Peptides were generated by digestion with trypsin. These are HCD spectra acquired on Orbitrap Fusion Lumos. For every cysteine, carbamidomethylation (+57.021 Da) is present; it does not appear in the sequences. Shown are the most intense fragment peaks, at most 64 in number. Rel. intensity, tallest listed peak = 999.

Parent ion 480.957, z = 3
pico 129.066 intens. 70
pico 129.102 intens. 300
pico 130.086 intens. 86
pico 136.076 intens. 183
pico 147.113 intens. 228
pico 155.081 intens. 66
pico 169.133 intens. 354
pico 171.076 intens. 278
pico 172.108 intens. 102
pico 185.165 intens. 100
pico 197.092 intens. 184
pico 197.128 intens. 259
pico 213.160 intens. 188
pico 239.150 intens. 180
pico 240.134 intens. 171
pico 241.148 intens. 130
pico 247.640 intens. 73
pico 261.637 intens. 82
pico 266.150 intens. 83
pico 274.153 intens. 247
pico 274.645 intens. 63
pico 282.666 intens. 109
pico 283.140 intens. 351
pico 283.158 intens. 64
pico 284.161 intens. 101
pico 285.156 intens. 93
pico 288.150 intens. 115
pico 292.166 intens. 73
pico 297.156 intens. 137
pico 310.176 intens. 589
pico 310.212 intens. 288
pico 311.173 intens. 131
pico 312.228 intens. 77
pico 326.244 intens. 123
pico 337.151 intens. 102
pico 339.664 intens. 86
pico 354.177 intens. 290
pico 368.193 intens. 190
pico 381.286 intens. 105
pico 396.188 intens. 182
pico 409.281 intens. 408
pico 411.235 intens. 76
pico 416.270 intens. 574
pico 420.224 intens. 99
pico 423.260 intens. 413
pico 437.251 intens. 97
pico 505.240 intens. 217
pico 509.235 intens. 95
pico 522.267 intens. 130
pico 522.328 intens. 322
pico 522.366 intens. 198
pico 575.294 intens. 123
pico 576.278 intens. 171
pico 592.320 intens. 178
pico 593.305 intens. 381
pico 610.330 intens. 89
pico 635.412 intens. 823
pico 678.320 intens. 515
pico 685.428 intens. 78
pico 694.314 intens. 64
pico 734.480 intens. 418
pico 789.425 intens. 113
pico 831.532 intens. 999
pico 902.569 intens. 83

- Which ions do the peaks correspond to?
  147.113 [y1 +K] | 310.176 [y2 +Y] | 423.260 [y3 +I] | 522.328 [y4 +V] | 635.412 [y5 +L] | 734.480 [y6 +V] | 831.532 [y7 +P] | 416.270 [y7^2+] | 902.569 [y8 +A] | 411.235 [b4] | 610.330 [b6 +QA] | 129.102 [y1-H2O] | 130.086 [y1-NH3] | 292.166 [y2-H2O] | 239.150 [b2-H2O] | 240.134 [b2-NH3] | 522.267 [b5-NH3] | 261.637 [b5-NH3^2+] | 592.320 [b6-H2O] | 593.305 [b6-NH3] | 297.156 [b6-NH3^2+] | 789.425 [b8-NH3] | 155.081 [int(PG)] | 169.133 [int(PV-CO)] | 185.165 [int(VL-CO)] | 197.128 [int(PV)] | 213.160 [int(VL)] | 283.140 [int(PGQ)] | 310.212 [int(PVL)] | 312.228 [int(VLV)] | 326.244 [int(LVI)] | 354.177 [int(PGQA)] | 409.281 [int(PVLV)] | 522.366 [int(PVLVI)] | 685.428 [int(PVLVIY)] | 136.076 [Y immonium]

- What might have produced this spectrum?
  QKPGQAPVLVIYK, 0.99